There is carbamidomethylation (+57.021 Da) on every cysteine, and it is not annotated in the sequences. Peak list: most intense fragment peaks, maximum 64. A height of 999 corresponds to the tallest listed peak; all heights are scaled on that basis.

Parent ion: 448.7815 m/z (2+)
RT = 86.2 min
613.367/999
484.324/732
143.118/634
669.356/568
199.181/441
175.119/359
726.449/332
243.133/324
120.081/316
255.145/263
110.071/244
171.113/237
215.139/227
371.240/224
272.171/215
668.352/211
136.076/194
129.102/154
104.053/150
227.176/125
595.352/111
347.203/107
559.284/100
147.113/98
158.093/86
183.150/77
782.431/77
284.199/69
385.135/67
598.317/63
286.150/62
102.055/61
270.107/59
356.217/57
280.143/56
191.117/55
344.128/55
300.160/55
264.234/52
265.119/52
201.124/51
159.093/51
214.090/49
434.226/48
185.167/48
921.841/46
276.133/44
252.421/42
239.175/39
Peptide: GLIELVPR [firm]
Molecular formula: C41H73N11O11 | Calculated mass: 895.5491 Da | Mass error: -0.7 ppm | Explained intensity: 63% | Cleavages seen: 6 of 7 | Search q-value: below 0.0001 | From protein: Transcriptional regulator, GntR family (Rmet_5213, Q1LCQ4) | Location: 54-61 | Residues the ladder does not order: G1-L2
Fragment matches: 175.119 is y(1), 272.171 is y(2), 371.240 is y(3), 484.324 is y(4), 613.367 is y(5), 726.449 is y(6), 171.113 is b(2), 284.199 is b(3), 158.093 is y(1)-NH3, 255.145 is y(2)-NH3, 595.352 is y(5)-H2O, 143.118 is a(2), 199.181 is int LI-CO, 215.139 is int IE-CO, 227.176 is int LI, 243.133 is int IE, 356.217 is int LIE, 102.055 is E immonium

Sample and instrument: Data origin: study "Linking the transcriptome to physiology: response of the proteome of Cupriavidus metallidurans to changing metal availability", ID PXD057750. The specimen is from Cupriavidus metallidurans CH34. Sample details: medium: Tris-buffered mineral salt medium with sodium gluconate. The protease used was trypsin. The instrument in this experiment was Orbitrap Exploris 480; ions were fragmented by HCD.